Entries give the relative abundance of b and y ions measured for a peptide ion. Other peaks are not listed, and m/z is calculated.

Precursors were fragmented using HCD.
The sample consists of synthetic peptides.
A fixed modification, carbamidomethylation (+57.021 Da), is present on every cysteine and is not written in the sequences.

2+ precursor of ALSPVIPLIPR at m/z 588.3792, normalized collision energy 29
175.119:3 (y1)
185.128:144 (b2)
272.160:85 (b3)
298.200:55 (y5²⁺)
354.742:55 (y6²⁺)
385.256:13 (y3)
452.803:298 (y8²⁺)
468.282:59 (b5)
496.319:131 (y9²⁺)
498.340:15 (y4)
581.366:35 (b6)
595.393:999 (y5)
708.477:228 (y6)
791.503:4 (b8)
807.545:85 (y7)
904.587:302 (b9)
904.598:302 (y8)
991.630:128 (y9)

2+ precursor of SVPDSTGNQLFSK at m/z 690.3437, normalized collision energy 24
147.113:8 (y1)
187.108:27 (b2)
234.145:13 (y2)
381.213:13 (y3)
491.254:1 (y9²⁺)
494.297:4 (y4)
597.293:999 (y11²⁺)
622.356:2 (y5)
646.828:3 (y12²⁺)
736.399:3 (y6)
793.420:19 (y7)
894.468:10 (y8)
981.500:29 (y9)
999.474:2 (b10)
1096.527:17 (y10)
1146.543:1 (b11)
1193.580:78 (y11)
1233.575:1 (b12)

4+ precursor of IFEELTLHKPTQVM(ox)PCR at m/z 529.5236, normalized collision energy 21
175.119:1 (y1)
216.605:7 (y3²⁺)
261.160:182 (b2)
290.123:9 (y4²⁺)
339.657:13 (y5²⁺)
390.202:10 (b3)
403.686:2 (y6²⁺)
423.878:8 (y10³⁺)
432.202:101 (y3)
461.573:4 (y11³⁺)
479.929:5 (b12³⁺)
492.263:3 (b8²⁺)
495.255:11 (y12³⁺)
502.736:9 (y8²⁺)
512.952:19 (b13³⁺)
519.245:12 (b4)
532.950:31 (y13³⁺)
561.964:54 (b14³⁺)
566.784:19 (y9²⁺)
575.964:66 (y14³⁺)
579.238:33 (y4)
618.978:999 (y15³⁺)
632.329:5 (b5)
635.313:46 (y10²⁺)
647.658:6 (b16³⁺)
668.001:860 (y16³⁺)
678.306:14 (y5)
691.855:18 (y11²⁺)
719.390:11 (b12²⁺)
733.377:5 (b6)
742.379:23 (y12²⁺)
768.925:10 (b13²⁺)
798.921:12 (y13²⁺)
842.442:3 (b14²⁺)
863.442:7 (y14²⁺)
1004.465:3 (y8)

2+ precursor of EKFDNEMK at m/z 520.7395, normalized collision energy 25
147.113:100 (y1)
278.153:42 (y2)
456.218:82 (y7²⁺)
520.240:999 (b4)
636.266:40 (y5)
763.326:30 (b6)
783.334:386 (y6)

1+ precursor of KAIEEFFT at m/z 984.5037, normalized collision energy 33
120.066:26 (y1)
200.139:272 (b2)
267.134:160 (y2)
313.223:773 (b3)
414.202:55 (y3)
442.266:575 (b4)
543.245:20 (y4)
571.309:949 (b5)
718.377:999 (b6)
865.445:609 (b7)

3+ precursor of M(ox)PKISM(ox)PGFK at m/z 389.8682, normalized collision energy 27
147.113:104 (y1)
224.631:218 (y4²⁺)
245.095:17 (b2)
287.157:17 (b5²⁺)
294.181:109 (y2)
298.149:16 (y5²⁺)
341.665:4 (y6²⁺)
351.203:159 (y3)
360.675:28 (b6²⁺)
373.190:27 (b3)
398.207:21 (y7²⁺)
437.712:12 (b8²⁺)
448.255:999 (y4)
462.255:47 (y8²⁺)
486.274:23 (b4)
510.781:178 (y9²⁺)
573.307:84 (b5)
595.291:25 (y5)
682.323:49 (y6)
720.342:30 (b6)
795.407:58 (y7)
874.416:4 (b8)
923.502:14 (y8)

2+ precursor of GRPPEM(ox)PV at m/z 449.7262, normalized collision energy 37
214.130:247 (b2)
215.139:999 (y2)
269.143:32 (b5²⁺)
311.183:91 (b3)
342.660:52 (b6²⁺)
362.174:18 (y3)
537.278:931 (b5)
684.313:319 (b6)
685.323:107 (y6)

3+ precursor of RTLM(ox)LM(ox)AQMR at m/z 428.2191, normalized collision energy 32
175.119:624 (y1)
186.124:71 (b3²⁺)
258.156:87 (b2)
259.641:350 (b4²⁺)
306.159:144 (y2)
371.240:999 (b3)
389.701:24 (b6²⁺)
434.218:247 (y3)
505.255:856 (y4)
518.276:850 (b4)
631.360:500 (b5)
652.291:217 (y5)
765.375:77 (y6)